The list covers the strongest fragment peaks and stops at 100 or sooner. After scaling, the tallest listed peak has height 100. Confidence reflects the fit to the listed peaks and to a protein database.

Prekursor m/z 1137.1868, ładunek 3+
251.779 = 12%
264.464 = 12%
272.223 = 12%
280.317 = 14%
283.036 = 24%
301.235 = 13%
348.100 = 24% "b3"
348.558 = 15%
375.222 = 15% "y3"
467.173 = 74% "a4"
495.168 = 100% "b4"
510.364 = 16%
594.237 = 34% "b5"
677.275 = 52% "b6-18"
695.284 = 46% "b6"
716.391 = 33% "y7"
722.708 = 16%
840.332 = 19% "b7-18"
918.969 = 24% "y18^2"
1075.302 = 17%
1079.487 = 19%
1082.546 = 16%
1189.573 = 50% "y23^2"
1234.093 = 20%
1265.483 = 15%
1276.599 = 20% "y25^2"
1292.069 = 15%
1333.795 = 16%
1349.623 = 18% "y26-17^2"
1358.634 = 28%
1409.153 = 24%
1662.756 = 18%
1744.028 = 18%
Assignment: C[+39.9949]FGFVTYSSPEEADAAMAARPHTVDGNAVEVK (weak, 40%)
Precursor neutral mass: 3408.539 Da

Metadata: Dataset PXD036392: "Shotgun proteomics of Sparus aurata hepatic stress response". The sample analysed here came from Sparus aurata. Recorded for this sample: material: liver; trial: net handling; time: 45 days. Protease: trypsin. Recorded on Q Exactive.